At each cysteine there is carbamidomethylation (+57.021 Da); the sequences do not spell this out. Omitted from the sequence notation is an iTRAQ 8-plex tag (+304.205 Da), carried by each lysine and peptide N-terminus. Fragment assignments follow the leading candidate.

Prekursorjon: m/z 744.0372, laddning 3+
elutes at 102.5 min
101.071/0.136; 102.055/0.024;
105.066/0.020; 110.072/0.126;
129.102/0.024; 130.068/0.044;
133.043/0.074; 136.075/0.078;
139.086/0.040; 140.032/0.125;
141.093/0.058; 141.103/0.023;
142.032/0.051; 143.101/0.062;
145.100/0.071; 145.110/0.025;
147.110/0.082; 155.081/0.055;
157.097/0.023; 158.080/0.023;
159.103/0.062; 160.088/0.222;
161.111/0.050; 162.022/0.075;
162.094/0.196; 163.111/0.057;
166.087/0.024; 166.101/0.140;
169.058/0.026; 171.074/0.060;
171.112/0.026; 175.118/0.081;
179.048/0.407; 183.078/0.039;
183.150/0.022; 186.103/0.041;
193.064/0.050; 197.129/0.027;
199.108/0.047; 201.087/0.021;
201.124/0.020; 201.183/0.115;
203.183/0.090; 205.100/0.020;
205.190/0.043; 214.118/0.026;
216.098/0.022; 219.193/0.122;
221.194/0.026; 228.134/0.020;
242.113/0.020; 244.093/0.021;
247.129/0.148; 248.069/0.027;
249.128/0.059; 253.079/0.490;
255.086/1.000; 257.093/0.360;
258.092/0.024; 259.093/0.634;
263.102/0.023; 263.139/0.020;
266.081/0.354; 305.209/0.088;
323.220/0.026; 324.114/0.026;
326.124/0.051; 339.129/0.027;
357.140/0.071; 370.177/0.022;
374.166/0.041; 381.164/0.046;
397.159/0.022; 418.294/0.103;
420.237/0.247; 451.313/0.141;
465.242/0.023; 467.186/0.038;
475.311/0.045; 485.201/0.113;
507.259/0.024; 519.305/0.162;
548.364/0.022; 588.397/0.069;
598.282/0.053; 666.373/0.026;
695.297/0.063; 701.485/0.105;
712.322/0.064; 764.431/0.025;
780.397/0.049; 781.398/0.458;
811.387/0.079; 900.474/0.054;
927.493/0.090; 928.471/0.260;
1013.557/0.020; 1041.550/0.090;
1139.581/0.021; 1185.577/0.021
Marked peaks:
* 179.05 = y1
* 266.08 = y2
* 420.24 = b1
* 519.31 = b2
* 666.37 = b3
* 781.40 = b4
* 928.47 = b5
* 1041.55 = b6
* 248.07 = y2-H2O
* 900.47 = a5
* 1013.56 = a6
* 242.11 = int. PGS
* 357.14 = int. PGSD
* 598.28 = int. PGSDQL
* 101.07 = imm(Q)
* 133.04 = imm(C(cam))
* 305.21 = intact tag
Top hit: DVFDFIPGSDQLNVISC (prob. 99%)
Modified residues: only the fixed ones
Theoretical neutral mass: 2229.0930 Da
Error: -1.5 ppm
Share of listed intensity explained: 27%
Bond coverage: 8 of 16
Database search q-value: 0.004
Protein: Collagen alpha-1(VI) chain (COL6A1, P12109)
Location: 758-774
Precursor neutral mass: 2229.090 Da
Specificity: one end was not made by the enzyme

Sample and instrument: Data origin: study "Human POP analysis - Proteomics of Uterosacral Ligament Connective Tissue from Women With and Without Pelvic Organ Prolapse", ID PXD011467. The biological source of the sample is Homo sapiens. Recorded for this sample: material: uterosacral ligament connective tissue. Protein digestion was performed with trypsin. Instrument used: Q Exactive.